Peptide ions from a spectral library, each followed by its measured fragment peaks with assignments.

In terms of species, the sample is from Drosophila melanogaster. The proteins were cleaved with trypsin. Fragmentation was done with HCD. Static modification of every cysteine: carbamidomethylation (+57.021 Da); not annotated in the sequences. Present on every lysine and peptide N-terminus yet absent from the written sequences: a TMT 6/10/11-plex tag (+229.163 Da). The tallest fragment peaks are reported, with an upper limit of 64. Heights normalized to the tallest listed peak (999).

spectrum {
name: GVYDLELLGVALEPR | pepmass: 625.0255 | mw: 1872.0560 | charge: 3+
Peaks
peak 110.0716 37
peak 120.0809 209
peak 136.0760 255 "immonium Y"
peak 143.1189 40 "LG-CO internal"
peak 147.1133 36
peak 155.0819 46
peak 159.0919 85
peak 171.1132 44 "LG internal"
peak 175.1194 149 "y1"
peak 183.1494 56
peak 185.1288 37 "AL internal"
peak 199.1811 36
peak 201.1243 70
peak 212.1031 39
peak 215.1400 52
peak 219.1746 67
peak 220.1783 69
peak 227.8538 52
peak 227.8627 58
peak 228.1349 99 "GVA internal"
peak 230.1149 44
peak 230.1704 226 "tag ion"
peak 245.1819 121
peak 248.1807 276
peak 255.1456 232 "y2-NH3"
peak 272.1721 509 "y2"
peak 279.0976 37 "YD internal"
peak 287.1924 42 "b1"
peak 296.1644 65
peak 312.1558 42
peak 316.2194 85
peak 319.2184 484
peak 343.2548 54
peak 386.2617 119 "b2"
peak 388.2351 205
peak 389.2386 286
peak 401.2161 48 "y3"
peak 407.2497 44
peak 442.3232 47
peak 470.7887 77
peak 514.2994 106 "y4"
peak 541.3931 48
peak 549.3259 56 "b3"
peak 585.3362 214 "y5"
peak 596.3607 40 "y11-H2O^2+"
peak 628.4252 37
peak 664.3525 845 "b4"
peak 672.3779 51
peak 684.4058 111 "y6"
peak 689.3497 43
peak 701.3978 44
peak 741.4266 559 "y7"
peak 749.4406 43 "a5"
peak 777.4363 398 "b5"
peak 854.5100 168 "y8"
peak 878.4829 135 "a6"
peak 906.4792 999 "b6"
peak 946.4525 42
peak 967.5936 39 "y9"
peak 1019.5651 176 "b7"
peak 1189.6647 41 "b9"
peak 1491.2056 38
peak 1555.2371 36
peak 1844.1052 40
}
Est. probability: 0.99